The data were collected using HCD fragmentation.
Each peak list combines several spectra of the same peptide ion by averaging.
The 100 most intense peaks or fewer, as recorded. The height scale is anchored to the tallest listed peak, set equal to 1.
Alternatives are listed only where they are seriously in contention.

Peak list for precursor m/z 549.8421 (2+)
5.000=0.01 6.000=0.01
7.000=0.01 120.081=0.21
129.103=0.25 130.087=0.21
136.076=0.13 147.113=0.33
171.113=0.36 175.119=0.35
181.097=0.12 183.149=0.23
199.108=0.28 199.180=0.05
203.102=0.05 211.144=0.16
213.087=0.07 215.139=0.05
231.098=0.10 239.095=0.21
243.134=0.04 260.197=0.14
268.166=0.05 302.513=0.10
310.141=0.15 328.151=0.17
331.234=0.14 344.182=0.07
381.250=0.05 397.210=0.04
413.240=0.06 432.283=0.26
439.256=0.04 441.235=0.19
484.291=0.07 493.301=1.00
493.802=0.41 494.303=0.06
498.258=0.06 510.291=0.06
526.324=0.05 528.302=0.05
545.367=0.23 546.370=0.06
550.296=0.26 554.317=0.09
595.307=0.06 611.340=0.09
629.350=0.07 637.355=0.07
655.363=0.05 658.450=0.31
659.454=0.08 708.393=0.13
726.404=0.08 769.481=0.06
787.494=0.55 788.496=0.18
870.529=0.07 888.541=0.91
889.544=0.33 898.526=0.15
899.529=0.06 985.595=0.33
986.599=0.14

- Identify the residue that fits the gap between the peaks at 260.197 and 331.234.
  The gap is 71.037, which matches alanine (A), residue mass 71.037.

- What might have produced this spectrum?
  1. IPTELLTALK	99%

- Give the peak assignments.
  147.113 y1
260.197 y2
331.234 y3
432.283 y4
545.367 y5
658.450 y6
787.494 y7
888.541 y8
985.595 y9
493.301 y9++
211.144 b2
441.235 b4
554.317 b5
129.103 y1-H2O
130.087 y1-NH3
769.481 y7-H2O
870.529 y8-H2O
484.291 y9-H2O++
183.149 a2
413.240 a4
526.324 a5
171.113 internal-PT-CO
181.097 internal-PT-H2O
199.108 internal-PT
203.102 internal-TE-CO
213.087 internal-TE-H2O
215.139 internal-LT
231.098 internal-TE
243.134 internal-EL
310.141 internal-PTE-H2O
328.151 internal-PTE
344.182 internal-TEL
655.363 internal-PTELLT
493.802 y9++ isotope
494.303 y9++ 2nd isotope
546.370 y5 isotope
659.454 y6 isotope
788.496 y7 isotope
889.544 y8 isotope
986.599 y9 isotope

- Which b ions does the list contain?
  b2, b4 and b5.

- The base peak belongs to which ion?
  The peak at m/z 493.301 belongs to y9++, i.e. the last 9 residues (PTELLTALK), charge 2+.